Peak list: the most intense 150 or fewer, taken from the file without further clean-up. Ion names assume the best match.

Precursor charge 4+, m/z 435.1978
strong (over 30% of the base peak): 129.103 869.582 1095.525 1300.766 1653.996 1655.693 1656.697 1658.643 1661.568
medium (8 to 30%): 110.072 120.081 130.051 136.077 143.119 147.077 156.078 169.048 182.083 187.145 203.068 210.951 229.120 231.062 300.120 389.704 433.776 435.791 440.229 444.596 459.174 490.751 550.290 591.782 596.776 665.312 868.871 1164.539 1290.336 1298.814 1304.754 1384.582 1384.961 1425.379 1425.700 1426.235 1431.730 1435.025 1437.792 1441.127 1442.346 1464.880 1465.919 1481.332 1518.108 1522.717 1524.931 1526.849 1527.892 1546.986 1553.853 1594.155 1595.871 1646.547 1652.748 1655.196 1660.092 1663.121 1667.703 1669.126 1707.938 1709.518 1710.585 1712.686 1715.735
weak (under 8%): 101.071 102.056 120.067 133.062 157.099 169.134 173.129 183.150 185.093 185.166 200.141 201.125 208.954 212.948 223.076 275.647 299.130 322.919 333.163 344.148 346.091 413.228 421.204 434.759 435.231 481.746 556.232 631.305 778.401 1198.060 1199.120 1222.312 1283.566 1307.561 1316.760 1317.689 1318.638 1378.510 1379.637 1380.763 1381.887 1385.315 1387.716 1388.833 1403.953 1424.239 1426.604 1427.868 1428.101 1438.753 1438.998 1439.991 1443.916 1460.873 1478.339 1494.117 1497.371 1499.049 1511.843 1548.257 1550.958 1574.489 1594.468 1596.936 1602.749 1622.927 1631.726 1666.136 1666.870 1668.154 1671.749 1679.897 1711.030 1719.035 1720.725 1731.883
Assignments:
110.072,imm. H
156.078,y1
201.125,a2
229.120,b2
275.647,y4++
333.163,y5++
344.148,b3
389.704,y6++
413.228,y3
440.229,y7++
459.174,b4
481.746,y8-H2O++
490.751,y8++
550.290,y4
556.232,b5
591.782,y10++
631.305,y11-H2O++
665.312,y5
778.401,y6
1095.525,y9
1164.539,y10-H2O
1307.561,b12-H2O
1426.604,b13
Assignment: IDDDPSDTTIDHTRH
Est. probability: 99%
PTMs: none; Chemical formula: C70H108N22O30; Monoisotopic mass: 1736.7602 Da; Precursor error: +1.1 ppm; Matched intensity: 15%; Bond coverage: 13 of 14; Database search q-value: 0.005; From protein: Filaggrin-like (CELE_F40F8.5, H2L2A2); Species: Caenorhabditis elegans; Residues whose order the peaks leave open: I1-D2

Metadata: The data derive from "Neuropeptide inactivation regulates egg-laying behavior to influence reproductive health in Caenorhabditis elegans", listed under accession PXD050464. The material is from Caenorhabditis elegans. The study uses mass spectrometry-based peptidomics of whole C. elegans to screen for neuropeptidases and profile their in vivo specificity against endogenous neuropeptides. NEP-2, a neprilysin ortholog, was identified as regulating specific neuropeptides, including those of the egg-laying circuit. Day 2 adult hermaphrodites homogenized in methanol/water/acetic acid, sonicated, hexane delipidated, G-10 size exclusion (>700 Da), C18 desalted; nanoLC C18 gradient on Q Exactive Plus, data-dependent Top10 HCD. Sample conditions: material: whole worms (adult hermaphrodites); time: day 2 adult; extract: acidified methanol, hexane delipidated, size-exclusion >700 Da, C18 desalted (endogenous peptides). Digestion: none; peptides measured without protease treatment.